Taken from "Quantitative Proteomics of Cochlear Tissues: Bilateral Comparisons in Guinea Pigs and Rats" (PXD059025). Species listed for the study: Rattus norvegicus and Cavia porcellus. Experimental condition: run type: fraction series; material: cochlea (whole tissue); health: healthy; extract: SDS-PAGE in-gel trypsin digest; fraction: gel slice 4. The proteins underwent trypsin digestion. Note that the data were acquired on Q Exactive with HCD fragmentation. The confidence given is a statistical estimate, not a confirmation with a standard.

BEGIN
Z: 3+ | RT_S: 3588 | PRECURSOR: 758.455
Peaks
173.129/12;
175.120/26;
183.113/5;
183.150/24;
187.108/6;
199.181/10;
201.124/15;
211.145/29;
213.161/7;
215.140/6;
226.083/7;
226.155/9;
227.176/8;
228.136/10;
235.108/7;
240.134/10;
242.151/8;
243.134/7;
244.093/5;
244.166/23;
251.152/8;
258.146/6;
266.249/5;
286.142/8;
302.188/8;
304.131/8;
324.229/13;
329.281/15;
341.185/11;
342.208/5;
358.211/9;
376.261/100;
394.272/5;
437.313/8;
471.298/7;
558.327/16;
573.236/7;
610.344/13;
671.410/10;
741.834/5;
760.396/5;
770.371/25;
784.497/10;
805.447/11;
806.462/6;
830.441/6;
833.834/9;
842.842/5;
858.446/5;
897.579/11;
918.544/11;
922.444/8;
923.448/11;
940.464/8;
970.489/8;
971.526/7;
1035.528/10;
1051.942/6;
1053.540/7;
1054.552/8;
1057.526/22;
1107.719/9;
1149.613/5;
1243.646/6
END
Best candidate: ENSLM(+15.99)VLHIIPLILLSLNPK (very strong)
PTMs: oxidation on M5
Chemical formula: C105H181N25O28S
Calculated mass: 2272.3229 Da
Matched intensity: 28%
Backbone bonds with an ion: 11 of 19
Source protein: NADH-ubiquinone oxidoreductase chain 4 (NADH4, Q9TEG2)
Position in protein: 433-452
Neutral mass: 2272.343 Da
Stretches of unproven order: E1-N2, S3-H8, P11-L12, P19-K20
Explained peaks: b2-H2O at 226.08, y2-H2O at 226.16, b2 at 244.09, y2 at 244.17, IIP internal at 324.23, y3-NH3 at 341.19, y3 at 358.21, IIPL internal at 437.31, y4 at 471.30, y5 at 558.33, b5-H2O at 573.24, y6 at 671.41, y7 at 784.50, y8 at 897.58, b8-H2O at 922.44, b8 at 940.46, b9-H2O at 1035.53, b9 at 1053.54, b9 13C at 1054.55, y10 at 1107.72, b10-NH3 at 1149.61